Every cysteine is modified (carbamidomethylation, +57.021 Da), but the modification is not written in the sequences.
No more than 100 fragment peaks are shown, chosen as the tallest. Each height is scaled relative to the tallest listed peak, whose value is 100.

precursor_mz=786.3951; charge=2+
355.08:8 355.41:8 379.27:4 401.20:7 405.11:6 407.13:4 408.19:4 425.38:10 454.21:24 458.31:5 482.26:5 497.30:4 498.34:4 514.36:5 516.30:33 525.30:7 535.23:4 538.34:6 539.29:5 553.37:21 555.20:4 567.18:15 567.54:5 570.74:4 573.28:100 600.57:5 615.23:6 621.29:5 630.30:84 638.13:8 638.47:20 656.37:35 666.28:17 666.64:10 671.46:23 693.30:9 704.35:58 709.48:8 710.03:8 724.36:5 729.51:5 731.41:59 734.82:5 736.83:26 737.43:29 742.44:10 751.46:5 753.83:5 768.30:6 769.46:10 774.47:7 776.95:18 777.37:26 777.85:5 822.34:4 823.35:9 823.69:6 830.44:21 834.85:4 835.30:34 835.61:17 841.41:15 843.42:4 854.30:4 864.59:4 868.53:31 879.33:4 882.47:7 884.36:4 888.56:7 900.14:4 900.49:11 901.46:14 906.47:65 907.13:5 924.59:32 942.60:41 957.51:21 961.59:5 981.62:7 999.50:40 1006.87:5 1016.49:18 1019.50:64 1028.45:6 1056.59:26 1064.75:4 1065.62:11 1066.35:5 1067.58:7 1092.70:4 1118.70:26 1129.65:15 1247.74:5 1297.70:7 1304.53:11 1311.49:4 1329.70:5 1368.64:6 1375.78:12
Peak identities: 401.20 y5-H2O, 454.21 b5, 516.30 y6, 525.30 a6, 535.23 b6-H2O, 553.37 b6, 573.28 y7, 638.47 a7, 666.28 b7, 704.35 y8, 709.48 a8, 736.83 y16²⁺, 737.43 b8, 777.37 parent-H2O²⁺, 835.30 y9, 868.53 b9, 906.47 y10, 999.50 b10, 1019.50 y11, 1056.59 b11, 1118.70 y12, 1247.74 y13, 1297.70 b14, 1304.53 y14, 1368.64 b15, 1375.78 y15
ID: VPAGEVLAMMGPSGAGK [0.99]
Explained intensity: 48%
Bonds covered: 13 of 16
Source protein: ABC transporter domain-containing protein (AB1Y20_013293, A0AB34IN09)
Measured neutral mass: 1570.776 Da
Residues the ladder does not order: P12-G14, G16-K17

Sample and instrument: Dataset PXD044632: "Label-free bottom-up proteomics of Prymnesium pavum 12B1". Source organism: Prymnesium parvum. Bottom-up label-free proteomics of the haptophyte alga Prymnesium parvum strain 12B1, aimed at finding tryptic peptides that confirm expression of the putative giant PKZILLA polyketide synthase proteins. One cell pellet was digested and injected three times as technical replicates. Sample conditions: strain: 12B1; material: lyophilized cell pellet; extract: tryptic peptides (urea/SDS lysate). The digest was prepared with trypsin. These are CID spectra acquired on Orbitrap Fusion. Low-resolution MS/MS; allow 0.5 m/z on fragment masses.